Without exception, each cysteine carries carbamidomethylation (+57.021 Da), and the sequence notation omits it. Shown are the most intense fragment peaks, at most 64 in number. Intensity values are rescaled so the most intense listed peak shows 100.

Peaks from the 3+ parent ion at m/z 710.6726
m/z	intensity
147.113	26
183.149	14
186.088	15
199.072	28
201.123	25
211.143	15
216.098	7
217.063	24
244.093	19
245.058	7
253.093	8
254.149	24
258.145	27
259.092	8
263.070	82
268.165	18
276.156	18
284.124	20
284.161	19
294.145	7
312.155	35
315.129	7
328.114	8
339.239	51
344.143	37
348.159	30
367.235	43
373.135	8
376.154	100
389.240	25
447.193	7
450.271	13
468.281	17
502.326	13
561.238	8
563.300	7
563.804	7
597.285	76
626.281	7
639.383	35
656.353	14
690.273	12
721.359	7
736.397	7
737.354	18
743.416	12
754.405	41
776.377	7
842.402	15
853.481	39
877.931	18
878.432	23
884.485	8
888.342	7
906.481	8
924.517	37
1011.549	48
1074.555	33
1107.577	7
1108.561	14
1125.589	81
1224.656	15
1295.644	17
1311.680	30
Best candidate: M(ox)DIANEESVNSAVDHILEK
P(correct): 99%
Monoisotopic mass: 2128.9947 Da; Error: +0.6 ppm; Backbone bonds with an ion: 17 of 18; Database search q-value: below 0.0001; Protein: 3-oxoacyl-[acyl-carrier-protein] reductase (B9G79_09045, A0A1Z3N8A1); Residues: 63-81; Precursor neutral mass: 2128.996 Da; Stretches of unproven order: M1-D2
Assignments:
| m/z | ion |
|---|---|
| 147.113 | y1 |
| 276.156 | y2 |
| 389.240 | y3 |
| 502.326 | y4 |
| 639.383 | y5 |
| 754.405 | y6 |
| 853.481 | y7 |
| 924.517 | y8 |
| 1011.549 | y9 |
| 1125.589 | y10 |
| 563.300 | y10²⁺ |
| 1224.656 | y11 |
| 1311.680 | y12 |
| 656.353 | y12²⁺ |
| 877.931 | y16²⁺ |
| 263.070 | b2 |
| 376.154 | b3 |
| 447.193 | b4 |
| 561.238 | b5 |
| 690.273 | b6 |
| 258.145 | y2-H2O |
| 736.397 | y6-H2O |
| 1107.577 | y10-H2O |
| 1108.561 | y10-NH3 |
| 776.377 | y14-H2O²⁺ |
| 199.072 | b2-CH4SO |
| 245.058 | b2-H2O |
| 312.155 | b3-CH4SO |
| 626.281 | b6-CH4SO |
| 888.342 | b8-H2O |
| 348.159 | a3 |
| 186.088 | int(AN) |
| 216.098 | int(NE-CO) |
| 244.093 | int(NE) |
| 253.093 | int(DH) |
| 259.092 | int(EE) |
| 315.129 | int(ANE) |
| 373.135 | int(NEE) |
| 563.804 | y10²⁺+i |
| 878.432 | y16²⁺+i |

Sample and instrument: Conditions of this sample: organism: Bdellovibrio bacteriovorus; material: cells; extract: whole cell extract; method: Q Exactive, HCD, 120 min gradient. Protease: trypsin. The data were collected using HCD fragmentation.